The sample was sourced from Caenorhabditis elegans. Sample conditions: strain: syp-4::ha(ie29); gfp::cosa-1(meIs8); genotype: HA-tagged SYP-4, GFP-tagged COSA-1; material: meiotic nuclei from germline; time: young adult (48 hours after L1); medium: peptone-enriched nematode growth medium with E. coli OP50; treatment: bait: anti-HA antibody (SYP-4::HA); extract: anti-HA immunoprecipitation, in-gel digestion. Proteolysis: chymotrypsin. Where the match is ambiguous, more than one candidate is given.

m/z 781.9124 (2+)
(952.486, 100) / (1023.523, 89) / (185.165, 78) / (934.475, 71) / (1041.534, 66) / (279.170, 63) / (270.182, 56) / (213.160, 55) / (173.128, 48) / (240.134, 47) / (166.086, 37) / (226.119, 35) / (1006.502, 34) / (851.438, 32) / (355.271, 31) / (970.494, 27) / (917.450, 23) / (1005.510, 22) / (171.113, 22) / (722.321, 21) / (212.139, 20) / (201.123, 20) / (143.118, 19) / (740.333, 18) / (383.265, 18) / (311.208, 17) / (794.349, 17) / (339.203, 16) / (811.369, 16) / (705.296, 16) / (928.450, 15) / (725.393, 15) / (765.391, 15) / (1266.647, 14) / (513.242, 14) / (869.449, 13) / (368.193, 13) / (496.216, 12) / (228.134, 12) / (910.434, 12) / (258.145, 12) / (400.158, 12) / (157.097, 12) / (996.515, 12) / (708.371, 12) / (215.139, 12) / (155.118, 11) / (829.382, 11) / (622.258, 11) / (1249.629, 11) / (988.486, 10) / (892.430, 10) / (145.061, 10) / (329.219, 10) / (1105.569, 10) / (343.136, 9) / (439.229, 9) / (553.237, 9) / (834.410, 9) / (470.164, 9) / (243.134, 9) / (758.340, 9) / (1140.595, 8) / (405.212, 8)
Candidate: LVGLGGNNGSTAVGSIF
Conf.: 99%
Mods: none | Theoretical neutral mass: 1561.8100 Da | Precursor error: +0.1 ppm | Backbone bonds with an ion: 10 of 16 | Taxon: Caenorhabditis elegans | Stretches of unproven order: L1-V2, G5-N8, G9-S10, G14-S15
Explained peaks: int(GL-CO) at 143.118, int(GS) at 145.061, int(VG) at 157.097, y1 at 166.086, int(GL) at 171.113, int(SI-CO) at 173.128, a2 at 185.165, int(SI) at 201.123, b2 at 213.160, int(GLG) at 228.134, int(GSI-H2O) at 240.134, int(GSI) at 258.145, b3 at 270.182, y2 at 279.170, int(GGNN) at 343.136, a4 at 355.271, b4 at 383.265, y4-H2O at 405.212, b8-NH3 at 708.371, b8 at 725.393, b9-NH3 at 765.391, b10-H2O at 851.438, b10 at 869.449, b11 at 970.494, b12-H2O at 1023.523, b12 at 1041.534, b13 at 1140.595, b15-H2O at 1266.647